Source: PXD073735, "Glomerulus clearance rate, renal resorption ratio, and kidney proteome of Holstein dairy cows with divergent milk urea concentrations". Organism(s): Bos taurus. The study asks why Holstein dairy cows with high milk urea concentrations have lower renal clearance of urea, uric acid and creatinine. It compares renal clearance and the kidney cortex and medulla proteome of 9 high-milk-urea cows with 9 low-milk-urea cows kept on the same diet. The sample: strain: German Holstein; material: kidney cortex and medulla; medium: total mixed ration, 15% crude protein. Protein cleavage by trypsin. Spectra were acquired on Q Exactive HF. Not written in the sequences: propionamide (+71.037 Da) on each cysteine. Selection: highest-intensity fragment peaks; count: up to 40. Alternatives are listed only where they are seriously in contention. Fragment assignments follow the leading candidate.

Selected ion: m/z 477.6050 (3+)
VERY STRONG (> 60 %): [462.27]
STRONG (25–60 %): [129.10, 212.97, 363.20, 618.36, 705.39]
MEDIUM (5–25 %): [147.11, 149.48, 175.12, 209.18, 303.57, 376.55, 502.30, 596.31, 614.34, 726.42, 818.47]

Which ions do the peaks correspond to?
{"175.12": "y1", "363.20": "y3", "462.27": "y4", "618.36": "y6", "705.39": "y7", "818.47": "y8", "726.42": "b6", "596.31": "b5-NH3"}

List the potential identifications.
KENLQLSGVVTSR - 0.99

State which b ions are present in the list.
b6.

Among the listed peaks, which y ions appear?
y1, y3, y4, y6, y7 and y8.

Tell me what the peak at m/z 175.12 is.
At m/z 175.12: y1, corresponding to the last residue (R), charge 1+.